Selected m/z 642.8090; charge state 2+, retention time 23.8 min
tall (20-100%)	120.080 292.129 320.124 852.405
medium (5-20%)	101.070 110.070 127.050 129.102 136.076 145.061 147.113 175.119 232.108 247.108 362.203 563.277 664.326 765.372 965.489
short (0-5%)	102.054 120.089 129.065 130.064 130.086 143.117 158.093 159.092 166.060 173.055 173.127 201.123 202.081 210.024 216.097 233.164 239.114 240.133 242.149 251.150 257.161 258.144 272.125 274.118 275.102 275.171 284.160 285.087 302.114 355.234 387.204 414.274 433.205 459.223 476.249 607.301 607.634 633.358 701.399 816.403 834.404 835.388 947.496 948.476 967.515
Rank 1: [Carbamidomethyl]-DFLSTTSNSQK - moderate; or D[Carbamidomethyl]FLSTTSNSQK - very low
Measured neutral mass: 1283.603 Da
Peak labels under the best match: [(147.113, "y1"), (275.171, "y2"), (362.203, "y3"), (476.249, "y4"), (563.277, "y5"), (664.326, "y6"), (765.372, "y7"), (852.405, "y8"), (965.489, "y9"), (173.055, "b1"), (320.124, "b2"), (433.205, "b3"), (129.102, "y1-18"), (130.086, "y1-17"), (257.161, "y2-18"), (258.144, "y2-17"), (459.223, "y4-17"), (302.114, "b2-18"), (145.061, "a1"), (292.129, "a2"), (173.127, "internal-LS-28"), (201.123, "internal-LS"), (202.081, "internal-SN"), (216.097, "internal-SQ"), (101.070, "imm. Q"), (120.080, "imm. F")]

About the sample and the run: For digestion, trypsin was used. The mass spectrometer used was Q Exactive HF, with HCD as the fragmentation method.